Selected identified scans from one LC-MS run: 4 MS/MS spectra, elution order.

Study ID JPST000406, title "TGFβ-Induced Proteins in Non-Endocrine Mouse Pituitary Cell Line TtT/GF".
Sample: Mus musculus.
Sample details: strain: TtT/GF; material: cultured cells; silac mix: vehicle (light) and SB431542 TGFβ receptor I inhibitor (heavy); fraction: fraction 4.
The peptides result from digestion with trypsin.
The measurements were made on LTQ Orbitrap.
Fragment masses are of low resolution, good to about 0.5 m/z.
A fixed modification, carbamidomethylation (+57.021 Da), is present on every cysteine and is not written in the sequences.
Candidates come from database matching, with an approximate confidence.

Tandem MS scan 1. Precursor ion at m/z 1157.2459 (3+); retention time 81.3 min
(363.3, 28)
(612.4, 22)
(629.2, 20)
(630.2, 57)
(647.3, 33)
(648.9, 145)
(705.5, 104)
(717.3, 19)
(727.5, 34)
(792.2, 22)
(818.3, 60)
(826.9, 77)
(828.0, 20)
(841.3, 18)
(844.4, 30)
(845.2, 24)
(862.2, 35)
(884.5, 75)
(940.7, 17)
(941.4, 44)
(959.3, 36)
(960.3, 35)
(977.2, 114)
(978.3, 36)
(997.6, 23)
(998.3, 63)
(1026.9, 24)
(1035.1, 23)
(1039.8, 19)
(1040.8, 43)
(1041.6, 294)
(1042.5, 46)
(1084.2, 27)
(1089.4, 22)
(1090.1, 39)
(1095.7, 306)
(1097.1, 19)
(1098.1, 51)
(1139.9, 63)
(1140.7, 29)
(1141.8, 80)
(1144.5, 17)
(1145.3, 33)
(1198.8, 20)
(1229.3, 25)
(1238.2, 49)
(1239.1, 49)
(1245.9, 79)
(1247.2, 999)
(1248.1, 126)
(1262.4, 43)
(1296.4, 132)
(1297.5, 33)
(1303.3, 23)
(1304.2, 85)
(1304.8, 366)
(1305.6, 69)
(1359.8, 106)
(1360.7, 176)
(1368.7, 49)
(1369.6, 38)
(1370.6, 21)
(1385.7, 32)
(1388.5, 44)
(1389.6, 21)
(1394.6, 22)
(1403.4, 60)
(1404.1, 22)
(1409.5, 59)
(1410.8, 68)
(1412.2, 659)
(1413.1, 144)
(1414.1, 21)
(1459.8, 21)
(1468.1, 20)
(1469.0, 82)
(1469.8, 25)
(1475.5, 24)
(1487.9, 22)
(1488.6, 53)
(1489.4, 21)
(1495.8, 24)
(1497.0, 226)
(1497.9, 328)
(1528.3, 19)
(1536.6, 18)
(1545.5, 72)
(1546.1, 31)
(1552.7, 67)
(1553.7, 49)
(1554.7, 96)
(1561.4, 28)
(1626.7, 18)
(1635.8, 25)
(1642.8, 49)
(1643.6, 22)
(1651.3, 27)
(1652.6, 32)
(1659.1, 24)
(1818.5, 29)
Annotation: 363.3 -> y3, 647.3 -> b6, 648.9 -> y11^2, 705.5 -> y12^2, 727.5 -> y6, 844.4 -> b8-H2O, 884.5 -> y15^2, 977.2 -> b9, 978.3 -> b9 iso1, 998.3 -> y17^2, 1041.6 -> y18^2 or y28^3, 1095.7 -> y29^3, 1098.1 -> y19^2, 1141.8 -> y20^2, 1247.2 -> y22^2, 1304.8 -> y23^2, 1359.8 -> y24-H2O^2, 1360.7 -> a13, 1368.7 -> y24^2, 1388.5 -> b13, 1389.6 -> b13 iso1, 1412.2 -> y25^2, 1469.0 -> y26^2, 1497.0 -> y27^2, 1554.7 -> b28^2, 1561.4 -> y28^2, 1635.8 -> y14-NH3, 1642.8 -> y29^2
Rank 1: GQYQGLSQDPNSLSNLDQDLPNNMIHQVPIK[Label:13C(6)] - 0.99

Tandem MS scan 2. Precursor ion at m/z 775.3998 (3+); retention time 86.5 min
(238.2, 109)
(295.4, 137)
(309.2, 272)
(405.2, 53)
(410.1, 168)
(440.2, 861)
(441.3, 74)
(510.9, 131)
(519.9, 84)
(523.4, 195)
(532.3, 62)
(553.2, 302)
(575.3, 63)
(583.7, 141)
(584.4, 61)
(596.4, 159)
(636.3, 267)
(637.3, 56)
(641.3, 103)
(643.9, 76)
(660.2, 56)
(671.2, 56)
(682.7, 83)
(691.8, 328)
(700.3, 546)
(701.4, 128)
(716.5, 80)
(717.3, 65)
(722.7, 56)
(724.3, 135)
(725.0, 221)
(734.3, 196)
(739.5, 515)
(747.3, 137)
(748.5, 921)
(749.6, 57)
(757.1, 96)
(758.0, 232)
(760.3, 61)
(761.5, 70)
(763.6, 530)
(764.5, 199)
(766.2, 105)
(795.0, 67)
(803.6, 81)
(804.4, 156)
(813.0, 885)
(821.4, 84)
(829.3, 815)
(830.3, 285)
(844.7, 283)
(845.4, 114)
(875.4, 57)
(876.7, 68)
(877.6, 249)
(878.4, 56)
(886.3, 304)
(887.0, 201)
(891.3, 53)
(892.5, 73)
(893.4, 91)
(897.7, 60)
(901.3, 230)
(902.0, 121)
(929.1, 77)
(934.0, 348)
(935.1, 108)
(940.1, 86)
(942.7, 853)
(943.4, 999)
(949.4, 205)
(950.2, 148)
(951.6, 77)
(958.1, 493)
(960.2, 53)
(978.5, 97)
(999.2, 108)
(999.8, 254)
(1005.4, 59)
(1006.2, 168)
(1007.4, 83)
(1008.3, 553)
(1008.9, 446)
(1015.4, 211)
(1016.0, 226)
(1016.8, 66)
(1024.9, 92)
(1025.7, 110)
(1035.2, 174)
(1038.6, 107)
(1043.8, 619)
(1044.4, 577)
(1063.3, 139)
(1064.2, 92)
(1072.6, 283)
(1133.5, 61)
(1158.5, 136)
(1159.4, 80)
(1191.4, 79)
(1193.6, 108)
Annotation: 238.2 -> y2, 309.2 -> y3, 440.2 -> y4, 441.3 -> y4 iso1, 519.9 -> b9^2, 553.2 -> y5, 583.7 -> b10^2, 641.3 -> b11^2, 643.9 -> y11^2, 691.8 -> b12^2, 700.3 -> y6, 739.5 -> b13-H2O^2, 748.5 -> b13^2, 829.3 -> y7, 830.3 -> y7 iso1, 875.4 -> b8, 877.6 -> b15-H2O^2, 886.3 -> b15^2, 934.0 -> b16-H2O^2, 943.4 -> b16^2, 1008.3 -> b17^2, 1024.9 -> y18^2, 1035.2 -> b18-H2O^2, 1038.6 -> b9, 1043.8 -> y9, 1044.4 -> b18^2, 1072.6 -> b19^2, 1158.5 -> y10, 1159.4 -> y10 iso1
Rank 1: LR[Label:13C(6)]PDVNSSYQDTLEFLMAGR[Label:13C(6)] - 0.99

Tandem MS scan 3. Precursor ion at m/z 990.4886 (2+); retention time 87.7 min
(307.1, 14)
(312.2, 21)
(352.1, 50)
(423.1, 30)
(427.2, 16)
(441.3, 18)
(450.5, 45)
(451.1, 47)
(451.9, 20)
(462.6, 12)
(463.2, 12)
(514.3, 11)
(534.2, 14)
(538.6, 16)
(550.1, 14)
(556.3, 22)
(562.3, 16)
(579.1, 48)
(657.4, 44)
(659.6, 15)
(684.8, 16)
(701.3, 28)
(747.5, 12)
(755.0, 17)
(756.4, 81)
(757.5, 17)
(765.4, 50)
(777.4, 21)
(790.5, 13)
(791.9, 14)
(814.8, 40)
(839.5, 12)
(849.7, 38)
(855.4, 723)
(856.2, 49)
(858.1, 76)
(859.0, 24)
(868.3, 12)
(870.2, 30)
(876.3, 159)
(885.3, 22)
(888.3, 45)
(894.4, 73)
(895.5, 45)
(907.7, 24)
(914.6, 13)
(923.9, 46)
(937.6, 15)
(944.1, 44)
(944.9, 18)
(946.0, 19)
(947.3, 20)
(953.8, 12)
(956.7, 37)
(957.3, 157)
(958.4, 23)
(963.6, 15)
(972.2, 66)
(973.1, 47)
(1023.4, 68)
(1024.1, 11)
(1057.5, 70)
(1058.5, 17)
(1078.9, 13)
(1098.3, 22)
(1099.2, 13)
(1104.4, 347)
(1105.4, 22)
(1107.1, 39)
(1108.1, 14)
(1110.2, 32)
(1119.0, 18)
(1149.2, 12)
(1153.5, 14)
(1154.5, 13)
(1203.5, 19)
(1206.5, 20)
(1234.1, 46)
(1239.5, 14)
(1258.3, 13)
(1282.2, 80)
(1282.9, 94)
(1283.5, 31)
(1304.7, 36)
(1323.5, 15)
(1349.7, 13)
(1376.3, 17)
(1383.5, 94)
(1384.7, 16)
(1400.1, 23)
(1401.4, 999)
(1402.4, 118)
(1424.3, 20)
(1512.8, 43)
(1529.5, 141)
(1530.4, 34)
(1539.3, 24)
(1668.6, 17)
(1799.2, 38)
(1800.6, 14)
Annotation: 352.1 -> b3, 451.1 -> b4, 579.1 -> b5, 701.3 -> y12^2, 756.4 -> y13-H2O^2 or y6, 765.4 -> y13^2, 777.4 -> b7, 814.8 -> y14^2, 870.2 -> y7, 876.3 -> b8, 888.3 -> y15^2, 957.3 -> y8, 958.4 -> y8 iso1, 1023.4 -> b9, 1104.4 -> y9, 1105.4 -> y9 iso1, 1383.5 -> y12-H2O, 1384.7 -> y12-H2O iso1, 1401.4 -> y12, 1402.4 -> y12 iso1, 1529.5 -> y13, 1530.4 -> y13 iso1
Rank 1: GFFVQPTVFSNVTDEMR[Label:13C(6)] - 0.99

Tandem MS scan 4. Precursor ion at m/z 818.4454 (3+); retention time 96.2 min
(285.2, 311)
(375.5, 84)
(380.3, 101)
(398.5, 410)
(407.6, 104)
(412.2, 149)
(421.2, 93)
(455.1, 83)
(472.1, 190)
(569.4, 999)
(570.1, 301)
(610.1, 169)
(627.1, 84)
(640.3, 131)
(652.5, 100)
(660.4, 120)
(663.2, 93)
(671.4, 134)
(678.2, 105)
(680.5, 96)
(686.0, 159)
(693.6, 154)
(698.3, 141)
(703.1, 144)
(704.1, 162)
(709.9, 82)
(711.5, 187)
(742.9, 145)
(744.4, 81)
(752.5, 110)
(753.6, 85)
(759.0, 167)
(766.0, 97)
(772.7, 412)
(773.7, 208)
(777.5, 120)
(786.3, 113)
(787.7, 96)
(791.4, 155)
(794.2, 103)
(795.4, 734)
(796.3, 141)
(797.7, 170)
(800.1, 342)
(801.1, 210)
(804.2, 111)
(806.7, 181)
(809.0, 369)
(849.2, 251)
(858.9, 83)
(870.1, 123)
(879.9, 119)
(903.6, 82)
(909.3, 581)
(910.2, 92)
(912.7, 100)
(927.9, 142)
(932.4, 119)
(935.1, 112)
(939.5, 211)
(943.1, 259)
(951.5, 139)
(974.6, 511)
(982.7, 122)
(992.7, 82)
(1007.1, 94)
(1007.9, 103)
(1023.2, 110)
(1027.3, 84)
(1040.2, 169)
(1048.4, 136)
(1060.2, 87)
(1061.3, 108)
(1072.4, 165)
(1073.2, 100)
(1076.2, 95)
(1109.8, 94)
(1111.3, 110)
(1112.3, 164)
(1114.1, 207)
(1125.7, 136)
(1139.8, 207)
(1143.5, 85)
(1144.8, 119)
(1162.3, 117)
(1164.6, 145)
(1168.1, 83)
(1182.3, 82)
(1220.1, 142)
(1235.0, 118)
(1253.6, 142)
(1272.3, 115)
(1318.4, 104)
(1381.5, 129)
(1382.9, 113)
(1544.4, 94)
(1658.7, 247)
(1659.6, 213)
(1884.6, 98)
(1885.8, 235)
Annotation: 285.2 -> y5^2, 398.5 -> y7^2, 455.1 -> y4-NH3 or y8^2, 472.1 -> y4, 569.4 -> y5, 640.3 -> b7, 698.3 -> y6, 711.5 -> b8, 772.7 -> b16^2, 795.4 -> y7, 796.3 -> y7 iso1, 909.3 -> y8, 910.2 -> y8 iso1, 943.1 -> b19^2, 1040.2 -> b21^2, 1072.4 -> y9, 1073.2 -> y9 iso1, 1111.3 -> b12, 1114.1 -> y22^2, 1253.6 -> b14, 1381.5 -> b15, 1658.7 -> b17, 1659.6 -> b17 iso1
Rank 1: ILGGVISAISEAAAQYNPEPPPPR[Label:13C(6)] - 0.99